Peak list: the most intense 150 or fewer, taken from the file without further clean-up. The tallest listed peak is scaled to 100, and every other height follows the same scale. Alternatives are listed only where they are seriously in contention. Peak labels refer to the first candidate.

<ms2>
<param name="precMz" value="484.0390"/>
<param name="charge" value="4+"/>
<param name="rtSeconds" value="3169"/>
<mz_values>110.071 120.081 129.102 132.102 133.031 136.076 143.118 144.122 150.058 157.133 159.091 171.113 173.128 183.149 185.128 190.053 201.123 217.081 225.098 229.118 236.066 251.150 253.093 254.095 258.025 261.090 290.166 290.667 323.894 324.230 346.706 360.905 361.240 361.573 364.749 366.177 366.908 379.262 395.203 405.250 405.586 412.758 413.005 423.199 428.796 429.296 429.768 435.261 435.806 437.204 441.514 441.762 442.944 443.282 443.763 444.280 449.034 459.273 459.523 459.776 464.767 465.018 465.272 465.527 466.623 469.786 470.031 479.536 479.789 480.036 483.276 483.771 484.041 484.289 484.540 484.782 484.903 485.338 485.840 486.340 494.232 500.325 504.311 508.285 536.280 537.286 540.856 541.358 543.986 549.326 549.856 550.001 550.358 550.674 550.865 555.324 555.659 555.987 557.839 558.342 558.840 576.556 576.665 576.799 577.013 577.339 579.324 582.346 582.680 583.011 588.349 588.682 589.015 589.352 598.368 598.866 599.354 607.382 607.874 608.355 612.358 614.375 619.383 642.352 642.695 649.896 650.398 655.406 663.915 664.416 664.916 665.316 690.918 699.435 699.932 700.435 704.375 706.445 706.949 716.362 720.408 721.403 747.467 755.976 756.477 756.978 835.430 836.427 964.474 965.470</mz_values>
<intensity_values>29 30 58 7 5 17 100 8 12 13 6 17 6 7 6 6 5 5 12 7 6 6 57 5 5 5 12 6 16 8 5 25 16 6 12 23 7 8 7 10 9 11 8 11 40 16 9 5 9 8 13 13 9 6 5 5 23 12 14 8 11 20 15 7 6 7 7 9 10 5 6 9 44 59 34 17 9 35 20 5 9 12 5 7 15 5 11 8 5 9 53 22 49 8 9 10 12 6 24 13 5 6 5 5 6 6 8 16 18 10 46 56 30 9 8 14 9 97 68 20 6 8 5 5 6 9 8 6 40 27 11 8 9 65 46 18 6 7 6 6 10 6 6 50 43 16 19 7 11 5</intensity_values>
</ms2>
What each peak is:
143.118	a2
699.435	y12^2
484.289	p^4 M+1
253.093	DH internal
588.682	y15^3 M+1
549.856	y9^2
755.976	y13^2
550.358	y9^2 M+1
588.349	y15^3
699.932	y12^2 M+1
484.041	p^4
756.477	y13^2 M+1
428.796	y7^2
663.915	y11^2
484.540	p^4 M+2
589.015	y15^3 M+2
110.071	immonium H
664.416	y11^2 M+1
366.177	IDH internal
550.001	y14^3
835.430	b8
700.435	y12^2 M+2
171.113	b2
756.978	y13^2 M+2
323.894	y8^3
429.296	y7^2 M+1
536.280	b5
598.866	y10-17^2
157.133	LA-28 internal
441.514	y15^4
441.762	y15^4 M+1
225.098	DH-28 internal
364.749	y6^2
664.916	y11^2 M+2
412.758	y14^4
540.856	y9-18^2
964.474	b9
423.199	b4
405.250	y10^3
720.408	b7
479.789	p-17^4
589.352	y15^3 M+3
405.586	y10^3 M+1
479.536	p-18^4
550.865	y9^2 M+2
442.944	y11^3
690.918	y12-17^2
598.368	y10-18^2
541.358	y9-18^2 M+1
413.005	y14^4 M+1
144.122	a2 M+1
324.230	y8^3 M+1
395.203	a4
508.285	a5
229.118	ID internal
469.786	y16^4
366.908	y9^3
836.427	b8 M+1
747.467	y13-17^2
185.128	LA internal
443.282	y11^3 M+1
251.150	HL internal
466.623	y12^3
655.406	y11-17^2
537.286	b5 M+1
201.123	ID-28 internal
504.311	y13^3
480.036	p-17^4 M+1
254.095	DH internal M+1
965.470	b9 M+1
Interpretation: GIDHLALDEIKKRGIRV (firm, 99%)
Chemical formula: C85H149N27O24 | Theoretical neutral mass: 1932.1269 Da | Error: +0.0 ppm | Share of listed intensity explained: 59% | Backbone bonds with an ion: 11 of 16 | Taxon: Homo sapiens

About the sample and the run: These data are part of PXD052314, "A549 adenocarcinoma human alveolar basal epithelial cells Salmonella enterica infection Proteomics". Species in the dataset: Escherichia coli and Homo sapiens. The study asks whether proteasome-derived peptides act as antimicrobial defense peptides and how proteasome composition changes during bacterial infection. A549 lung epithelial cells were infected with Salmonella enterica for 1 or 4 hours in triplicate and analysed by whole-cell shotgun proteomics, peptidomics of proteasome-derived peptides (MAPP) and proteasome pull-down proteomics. Sample details: strain: A549; material: cells. Undigested sample; no protease applied. Instrument = Orbitrap Exploris 480; fragmentation = HCD.